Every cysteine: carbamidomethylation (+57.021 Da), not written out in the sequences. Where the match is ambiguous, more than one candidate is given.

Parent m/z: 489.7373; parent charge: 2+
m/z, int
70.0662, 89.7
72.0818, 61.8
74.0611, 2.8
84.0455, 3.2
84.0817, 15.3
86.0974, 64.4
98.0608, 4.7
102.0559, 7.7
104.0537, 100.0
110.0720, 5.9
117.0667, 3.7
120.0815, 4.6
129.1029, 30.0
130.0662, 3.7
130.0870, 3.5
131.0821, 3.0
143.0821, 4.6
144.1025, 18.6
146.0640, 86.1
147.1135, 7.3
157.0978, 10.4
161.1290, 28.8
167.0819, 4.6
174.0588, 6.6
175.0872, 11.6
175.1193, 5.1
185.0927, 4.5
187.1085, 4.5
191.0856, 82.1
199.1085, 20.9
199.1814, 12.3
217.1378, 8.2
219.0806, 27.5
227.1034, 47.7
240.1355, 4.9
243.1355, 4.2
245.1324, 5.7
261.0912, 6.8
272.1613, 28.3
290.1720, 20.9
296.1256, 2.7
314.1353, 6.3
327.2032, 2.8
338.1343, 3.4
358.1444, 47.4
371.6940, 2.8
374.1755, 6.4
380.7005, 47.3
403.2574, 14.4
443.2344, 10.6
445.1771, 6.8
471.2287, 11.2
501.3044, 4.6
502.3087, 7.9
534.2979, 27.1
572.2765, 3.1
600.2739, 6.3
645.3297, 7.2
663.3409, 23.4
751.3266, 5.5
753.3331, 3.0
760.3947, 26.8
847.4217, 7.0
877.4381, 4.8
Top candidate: MSPEMIE[Methyl]K
Confidence in the match: 90%
Modified residues: methylation on E7; Theoretical neutral mass: 977.4562 Da; Error: +3.9 ppm; Intensity explained: 71%; Bond coverage: 7 of 7; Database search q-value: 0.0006; Observed mass: 977.460 Da; Residues whose order the peaks leave open: none
Fragment ions: 147.1135 [y1]; 290.1720 [y2]; 403.2574 [y3]; 534.2979 [y4]; 663.3409 [y5]; 760.3947 [y6]; 380.7005 [y6²⁺]; 847.4217 [y7]; 219.0806 [b2]; 445.1771 [b4]; 129.1029 [y1-H2O]; 130.0870 [y1-NH3]; 272.1613 [y2-H2O]; 645.3297 [y5-H2O]; 371.6940 [y6-H2O²⁺]; 191.0856 [a2]; 157.0978 [SP-CO internal]; 167.0819 [SP-H2O internal]; 185.0927 [SP internal]; 199.1085 [PE-CO internal]; 217.1378 [MI-CO internal]; 227.1034 [PE internal]; 245.1324 [MI internal]; 261.0912 [EM internal]; 296.1256 [SPE-H2O internal]; 314.1353 [SPE internal]; 358.1444 [PEM internal]; 374.1755 [EMI internal]; 471.2287 [PEMI internal]; 70.0662 [immonium P]; 84.0455 [immonium E-H2O]; 84.0817 [immonium K-NH3]; 86.0974 [immonium L/I]; 102.0559 [immonium E]; 104.0537 [immonium M]

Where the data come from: The study's record names Candidatus Kuenenia stuttgartensis and Candidatus Brocadia sapporoensis. Sample conditions: material: enrichment culture biomass. The protease here was trypsin. The mass spectrometer used was Q Exactive, with HCD as the fragmentation method.